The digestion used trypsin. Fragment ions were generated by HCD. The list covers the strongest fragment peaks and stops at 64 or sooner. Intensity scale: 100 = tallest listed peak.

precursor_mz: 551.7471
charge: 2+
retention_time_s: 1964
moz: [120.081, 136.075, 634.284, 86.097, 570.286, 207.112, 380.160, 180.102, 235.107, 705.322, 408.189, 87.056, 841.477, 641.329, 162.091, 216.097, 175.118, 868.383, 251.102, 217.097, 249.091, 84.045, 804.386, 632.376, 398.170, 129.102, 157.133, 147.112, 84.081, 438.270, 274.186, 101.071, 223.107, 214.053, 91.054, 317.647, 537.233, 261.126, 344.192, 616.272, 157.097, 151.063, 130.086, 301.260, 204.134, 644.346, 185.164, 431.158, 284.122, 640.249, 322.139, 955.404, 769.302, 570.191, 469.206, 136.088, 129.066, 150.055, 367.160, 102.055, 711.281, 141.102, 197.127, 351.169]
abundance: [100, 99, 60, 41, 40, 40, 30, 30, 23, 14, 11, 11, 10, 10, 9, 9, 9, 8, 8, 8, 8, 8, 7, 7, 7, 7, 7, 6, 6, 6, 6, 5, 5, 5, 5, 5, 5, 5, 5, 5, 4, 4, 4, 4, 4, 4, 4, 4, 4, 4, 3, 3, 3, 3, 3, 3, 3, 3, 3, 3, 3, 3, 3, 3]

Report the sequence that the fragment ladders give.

For the precursor at m/z 551.7471 in charge state 2+, the neutral mass is 1101.480 Da.

y ions: C-terminus first, starting mass water plus a proton (19.018):
y1 147.112: +128.094 = K
y2 204.134: +57.022 = G
y3 351.169: +147.035 = M(+15.99)
y4 408.189: +57.020 = G
y5 537.233: +129.044 = E
y6 634.284: +97.051 = P
y7 705.322: +71.038 = A
y8 868.383: +163.061 = Y
Interval from the last y ion to the full peptide (MH+): 234.10 = a mass that would fit A + Y, or F + S, or H + P

In the b series, reading runs from the N-terminus and begins at a proton (1.007):
b2 235.107: +234.100 = a mass that would fit A + Y, or F + S, or H + P
b3 398.170: +163.063 = Y
b4 469.206: +71.036 = A

Reading, N- to C-terminus: <gap 234.100>YAPEGM(+15.99)GK (unresolved stretches are given as masses).

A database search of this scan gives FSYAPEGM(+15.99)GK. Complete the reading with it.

234.100 Da is FS, whose residues add up to 234.100.
Peptide mass: 1101.480 Da (calculated).

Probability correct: 99%
What each peak is:
120.081 F immonium
136.075 Y immonium
634.284 y6
570.286 y6-CH4SO
207.112 a2
380.160 b3-H2O
235.107 b2
705.322 y7
408.189 y4
868.383 y8
251.102 internal SY
217.097 b2-H2O
84.045 E-H2O immonium
804.386 y8-CH4SO
398.170 b3
129.102 y1-H2O
147.112 y1
84.081 K-NH3 immonium
223.107 internal SY-CO
317.647 y6(2+)
537.233 y5
344.192 y4-CH4SO
616.272 y6-H2O
130.086 y1-NH3
204.134 y2
431.158 internal PEGM(+15.99)
284.122 internal PEG
322.139 internal SYA
469.206 b4
102.055 E immonium
351.169 y3